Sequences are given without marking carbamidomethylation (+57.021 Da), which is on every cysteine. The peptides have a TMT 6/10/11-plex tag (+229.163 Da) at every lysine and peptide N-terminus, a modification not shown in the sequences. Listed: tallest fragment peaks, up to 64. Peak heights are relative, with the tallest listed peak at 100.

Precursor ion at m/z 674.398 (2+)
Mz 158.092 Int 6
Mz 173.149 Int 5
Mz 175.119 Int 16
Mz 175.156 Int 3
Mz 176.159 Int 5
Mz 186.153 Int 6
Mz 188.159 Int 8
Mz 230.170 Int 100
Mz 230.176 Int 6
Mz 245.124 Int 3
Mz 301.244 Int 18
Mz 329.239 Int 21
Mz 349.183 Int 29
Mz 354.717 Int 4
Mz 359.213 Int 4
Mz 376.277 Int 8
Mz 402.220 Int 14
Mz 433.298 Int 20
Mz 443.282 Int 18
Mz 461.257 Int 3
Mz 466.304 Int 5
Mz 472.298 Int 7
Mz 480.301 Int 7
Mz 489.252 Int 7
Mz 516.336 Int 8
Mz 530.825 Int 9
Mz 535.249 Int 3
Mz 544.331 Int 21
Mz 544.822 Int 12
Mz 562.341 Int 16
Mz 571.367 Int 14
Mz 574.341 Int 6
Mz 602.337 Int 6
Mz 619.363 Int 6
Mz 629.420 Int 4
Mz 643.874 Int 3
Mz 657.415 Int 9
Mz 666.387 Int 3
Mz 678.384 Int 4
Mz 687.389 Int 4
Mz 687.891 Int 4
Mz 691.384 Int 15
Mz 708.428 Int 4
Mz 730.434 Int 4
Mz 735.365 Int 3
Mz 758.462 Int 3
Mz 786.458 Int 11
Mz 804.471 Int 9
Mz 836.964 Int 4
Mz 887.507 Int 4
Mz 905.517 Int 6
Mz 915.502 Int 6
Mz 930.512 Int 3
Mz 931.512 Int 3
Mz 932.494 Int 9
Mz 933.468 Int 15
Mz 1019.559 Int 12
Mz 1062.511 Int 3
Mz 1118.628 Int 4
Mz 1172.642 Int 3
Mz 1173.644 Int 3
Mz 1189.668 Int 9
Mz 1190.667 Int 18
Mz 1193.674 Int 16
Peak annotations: 376.277 = y1; 433.298 = y2; 562.341 = y3; 691.384 = y4; 804.471 = y5; 905.517 = y6; 1019.559 = y7; 329.239 = b1; 443.282 = b2; 544.331 = b3; 657.415 = b4; 786.458 = b5; 915.502 = b6; 887.507 = y6-18; 301.244 = a1; 516.336 = a3; 629.420 = a4; 758.462 = a5; 230.170 = cleaved tag
Candidate: VNTLEEGK
Match confidence: confident
Elemental formula: C53[13C]8H104N12[15N]2O19 | Backbone bonds with an ion: 7 of 7 | Taxon: Rattus norvegicus | Measured neutral mass: 1346.781 Da | Residues the ladder does not order: none
Further peaks fit a co-eluting peptide: GDSLKEPTSIADSSR, charge 3, m/z 674.37; its peaks: 175.119 = y1; 349.183 = y3; 402.220 = b2; 489.252 = b3; 535.249 = y5; 602.337 = b4; 735.365 = y7; 933.468 = y9; 1062.511 = y10

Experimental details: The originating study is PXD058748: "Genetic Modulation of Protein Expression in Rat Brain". Derived from Rattus norvegicus. Conditions of this sample: material: whole brain. The sample was digested using trypsin. The instrument was Orbitrap Fusion, and the fragmentation method was HCD.